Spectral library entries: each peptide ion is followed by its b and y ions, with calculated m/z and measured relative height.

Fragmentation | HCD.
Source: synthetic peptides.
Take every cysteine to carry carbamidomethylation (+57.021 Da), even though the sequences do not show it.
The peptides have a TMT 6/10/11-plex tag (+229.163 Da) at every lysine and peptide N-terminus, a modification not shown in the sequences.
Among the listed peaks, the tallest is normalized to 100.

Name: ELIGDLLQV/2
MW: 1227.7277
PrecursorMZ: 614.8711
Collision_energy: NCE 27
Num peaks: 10
118.086 1 y1
246.145 28 y2
359.229 4 y3
472.297 4 b2
585.381 10 b3
642.402 2 b4
757.429 51 b5
870.513 100 b6
983.597 63 b7
1111.656 3 b8

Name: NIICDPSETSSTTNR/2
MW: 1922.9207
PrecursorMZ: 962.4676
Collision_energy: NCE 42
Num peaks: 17
175.119 21 y1
289.162 4 y2
344.213 100 b1
390.210 5 y3
457.297 45 b2
491.257 4 y4
570.381 18 b3
578.289 4 y5
665.321 4 y6
730.412 6 b4
766.369 10 y7
845.439 29 b5
895.412 1 y8
982.444 1 y9
1029.524 1 b7
1079.496 46 y10
1158.566 1 b8

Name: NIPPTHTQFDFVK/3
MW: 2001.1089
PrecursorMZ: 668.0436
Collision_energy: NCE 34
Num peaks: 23
344.213 23 b1
376.276 74 y1
445.258 44 b6^2
457.297 100 b2
475.344 45 y2
495.782 58 b7^2
554.350 8 b3
559.811 38 b8^2
622.413 73 y3
625.840 14 y8^2
633.346 21 b9^2
690.859 39 b10^2
724.890 3 y10^2
737.440 63 y4
752.450 57 b5
764.393 20 b11^2
773.417 29 y11^2
813.927 3 b12^2
884.508 70 y5
889.509 13 b6
990.557 3 b7
1012.567 30 y6
1113.614 29 y7

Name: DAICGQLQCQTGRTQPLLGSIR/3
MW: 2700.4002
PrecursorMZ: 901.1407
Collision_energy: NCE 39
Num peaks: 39
175.119 100 y1
288.203 11 y2
345.197 96 b1
375.235 7 y3
416.234 96 b2
432.257 28 y4
529.318 83 b3
545.341 18 y5
570.846 4 y10^2
599.357 9 y11^2
649.881 5 y12^2
658.425 5 y6
689.349 42 b4
713.910 6 y13^2
746.370 27 b5
755.477 56 y7
793.925 6 y14^2
857.954 5 y15^2
859.419 10 b13^2
874.429 75 b6
883.536 16 y8
909.943 4 b14^2
914.497 8 y16^2
973.972 29 b15^2
978.526 4 y17^2
984.584 26 y9
987.513 24 b7
1007.037 16 y18^2
1022.499 4 b16^2
1079.041 13 b17^2
1087.052 28 y19^2
1115.572 17 b8
1135.583 7 b18^2
1143.594 11 y20^2
1164.094 8 b19^2
1179.112 47 y21^2
1207.609 5 b20^2
1264.152 8 b21^2
1275.602 4 b9

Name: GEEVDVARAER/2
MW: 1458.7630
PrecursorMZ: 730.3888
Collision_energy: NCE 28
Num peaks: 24
175.119 54 y1
287.192 7 b1
304.162 4 y2
351.206 3 y6^2
375.199 11 y3
416.234 17 b2
458.254 2 y8^2
522.775 4 y9^2
531.300 2 y4
543.293 14 b8^2
578.812 5 b9^2
602.337 3 y5
643.333 46 b10^2
644.345 19 b4
701.405 50 y6
759.372 100 b5
816.432 3 y7
858.441 16 b6
915.501 5 y8
929.478 12 b7
1044.543 6 y9
1085.579 5 b8
1173.586 2 y10
1285.659 31 b10

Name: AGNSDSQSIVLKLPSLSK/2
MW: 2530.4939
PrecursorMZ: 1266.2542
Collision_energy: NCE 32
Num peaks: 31
301.207 8 b1
376.276 41 y1
463.308 20 y2
472.272 6 b3
559.304 5 b4
576.392 7 y3
674.331 48 b5
760.477 100 y5
822.047 8 y11^2
829.978 28 b12^2
873.561 48 y6
886.520 30 b13^2
889.421 14 b7
929.593 29 y13^2
976.453 16 b8
978.562 10 b15^2
1030.622 8 y15^2
1035.104 11 b16^2
1078.620 11 b17^2
1087.643 7 y16^2
1089.537 32 b9
1116.154 17 y17^2
1188.606 35 b10
1230.819 24 y7
1301.690 23 b11
1343.903 27 y8
1442.971 18 y9
1643.087 8 y11
1658.948 20 b12
1772.032 17 b13
1858.178 8 y13

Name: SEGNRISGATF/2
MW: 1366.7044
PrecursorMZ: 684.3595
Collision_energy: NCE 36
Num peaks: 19
166.086 62 y1
267.134 83 y2
317.202 38 b1
387.209 75 b5^2
443.751 8 b6^2
446.245 58 b2
487.267 21 b7^2
503.266 31 b3
515.778 21 b8^2
551.296 50 b9^2
601.820 79 b10^2
617.309 37 b4
751.410 29 y7
773.410 13 b5
865.453 13 y8
922.474 100 y9
1030.548 13 b8
1051.517 54 y10
1101.585 17 b9

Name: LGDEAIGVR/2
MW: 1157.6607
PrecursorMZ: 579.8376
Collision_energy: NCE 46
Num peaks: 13
175.119 73 y1
274.187 7 y2
331.209 13 y3
343.254 15 b1
400.276 8 b2
444.293 7 y4
515.303 70 b3
644.345 100 b4
715.382 51 b5
759.400 2 y7
816.421 10 y8
828.466 7 b6
885.488 11 b7

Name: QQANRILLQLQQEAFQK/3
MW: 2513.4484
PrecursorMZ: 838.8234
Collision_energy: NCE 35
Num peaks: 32
120.081 23 immonium F
358.229 23 b1
376.276 100 y1
414.238 13 b5^2
486.287 10 b2
504.334 43 y2
527.322 17 b7^2
583.864 20 b8^2
647.893 73 b9^2
651.403 53 y3
671.367 7 b4
704.435 33 b10^2
722.440 50 y4
768.465 50 b11^2
827.469 13 b5
832.494 40 b12^2
851.482 37 y5
897.015 63 b13^2
922.551 7 y13^2
932.534 40 b14^2
979.541 47 y6
1006.068 13 b15^2
1015.091 17 y15^2
1053.637 10 b7
1070.097 10 b16^2
1079.121 30 y16^2
1107.600 27 y7
1166.721 13 b8
1220.684 20 y8
1294.779 20 b9
1407.863 10 b10
1461.826 7 y10

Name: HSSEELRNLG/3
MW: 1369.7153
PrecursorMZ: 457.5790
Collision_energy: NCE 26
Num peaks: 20
184.118 10 b1^2
189.123 5 y2
227.634 13 b2^2
271.150 19 b3^2
335.672 23 b4^2
367.229 39 b1
400.193 21 b5^2
454.261 17 b2
456.735 4 b6^2
459.267 22 y4
534.785 7 b7^2
541.293 14 b3
572.352 48 y5
591.807 100 b8^2
648.349 6 b9^2
670.336 14 b4
701.394 61 y6
799.378 12 b5
830.437 44 y7
917.469 15 y8